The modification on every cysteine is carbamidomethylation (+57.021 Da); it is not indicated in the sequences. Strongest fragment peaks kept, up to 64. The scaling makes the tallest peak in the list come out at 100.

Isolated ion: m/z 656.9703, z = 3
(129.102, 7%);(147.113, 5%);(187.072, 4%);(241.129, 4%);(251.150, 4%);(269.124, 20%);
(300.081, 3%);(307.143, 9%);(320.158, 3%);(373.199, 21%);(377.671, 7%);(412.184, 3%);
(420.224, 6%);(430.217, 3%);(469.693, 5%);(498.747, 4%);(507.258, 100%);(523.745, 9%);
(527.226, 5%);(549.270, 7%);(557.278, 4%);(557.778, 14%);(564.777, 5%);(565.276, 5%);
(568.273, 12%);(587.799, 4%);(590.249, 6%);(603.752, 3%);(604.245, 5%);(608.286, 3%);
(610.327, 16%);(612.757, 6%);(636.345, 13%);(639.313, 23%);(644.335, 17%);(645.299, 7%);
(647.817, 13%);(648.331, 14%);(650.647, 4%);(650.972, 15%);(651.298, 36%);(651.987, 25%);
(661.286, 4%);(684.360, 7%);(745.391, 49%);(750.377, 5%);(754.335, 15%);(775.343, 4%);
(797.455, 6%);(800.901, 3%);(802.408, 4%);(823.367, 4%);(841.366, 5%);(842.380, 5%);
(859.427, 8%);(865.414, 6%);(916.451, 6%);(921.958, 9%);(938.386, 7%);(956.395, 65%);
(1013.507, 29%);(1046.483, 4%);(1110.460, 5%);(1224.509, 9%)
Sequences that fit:
1. HITSEADSDPGNPVELCK (secure, 99%)
Theoretical neutral mass: 1967.8895 Da | Error: -0.2 ppm | Bonds covered: 14 of 17 | Precursor neutral mass: 1967.889 Da
Annotation:
129.102	y1-H2O
147.113	y1
187.072	int(AD)
251.150	b2
269.124	int(PGN)
307.143	y2
320.158	b6²⁺
373.199	y6²⁺
377.671	b7²⁺
412.184	b8-H2O²⁺
420.224	y3
430.217	y7²⁺
469.693	b9-H2O²⁺
498.747	y9-NH3²⁺
507.258	y9²⁺
527.226	b10²⁺
549.270	y4
564.777	y10²⁺
565.276	y10²⁺ isotope
568.273	b5
603.752	b12-H2O²⁺
604.245	b12-NH3²⁺
608.286	y11²⁺
612.757	b12²⁺
639.313	b6
648.331	y5
650.972	prec-H2O³⁺
651.298	prec-NH3³⁺
661.286	b13²⁺
745.391	y6
754.335	b7
775.343	b15²⁺
823.367	b8-H2O
841.366	b8
859.427	y7
916.451	y8
938.386	b9-H2O
956.395	b9
1013.507	y9
1110.460	b11
1224.509	b12

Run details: Conditions of this sample: run type: standard. Fragmentation type: HCD. Origin: chemical peptide synthesis.